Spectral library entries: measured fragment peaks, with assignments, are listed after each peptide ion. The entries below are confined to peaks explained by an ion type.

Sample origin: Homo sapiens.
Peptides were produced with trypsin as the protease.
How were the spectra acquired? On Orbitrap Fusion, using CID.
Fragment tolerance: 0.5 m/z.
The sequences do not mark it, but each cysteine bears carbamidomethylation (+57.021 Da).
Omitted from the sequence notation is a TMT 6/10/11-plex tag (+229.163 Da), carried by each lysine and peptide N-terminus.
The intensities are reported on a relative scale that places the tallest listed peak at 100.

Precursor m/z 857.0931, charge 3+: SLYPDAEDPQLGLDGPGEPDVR
274.10|29 "y2"
486.22|100 "y4"
487.22|23 "y4 13C"
593.34|43 "b3"
594.34|16 "b3 13C"
725.29|22 "y14^2+"
730.06|64 "b11^2+"
758.42|73 "b12^2+"
769.29|48 "y7"
814.81|23 "b13^2+"
826.23|55 "y8"
827.31|16 "y8 13C"
1042.41|76 "b18^2+"
1120.22|58 "b8"
1121.30|41 "b8 13C"
1345.62|14 "b10"
1458.70|19 "b11"
1459.72|18 "b11 13C"
Confidence in the match: 0.99

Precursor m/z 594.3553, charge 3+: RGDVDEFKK
376.26|14 "y1"
386.60|14 "b5^2+"
443.39|12 "b2"
505.50|100 "y4^2+"
530.33|9 "a3"
588.49|38 "precursor-H2O^3+"
612.47|29 "y6^2+"
657.40|24 "b4"
698.53|20 "y8^2+"
703.51|10 "b8^2+"
755.31|6 "b5-NH3"
772.31|38 "b5"
773.40|6 "b5 13C"
Confidence in the match: 0.98

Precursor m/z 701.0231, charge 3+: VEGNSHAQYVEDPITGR
427.34|28 "b6^2+"
462.76|38 "b7^2+ or y12^3+"
526.98|57 "b8^2+"
543.28|100 "y5"
544.25|24 "y5 13C"
608.46|62 "b9^2+"
629.36|9 "b4"
657.82|52 "b10^2+"
684.38|8 "y12-H2O^2+"
716.32|21 "b5"
722.29|18 "b11^2+"
770.93|13 "b12-H2O^2+"
779.96|92 "b12^2+"
787.32|20 "y7"
788.38|7 "y7 13C"
Confidence in the match: 0.99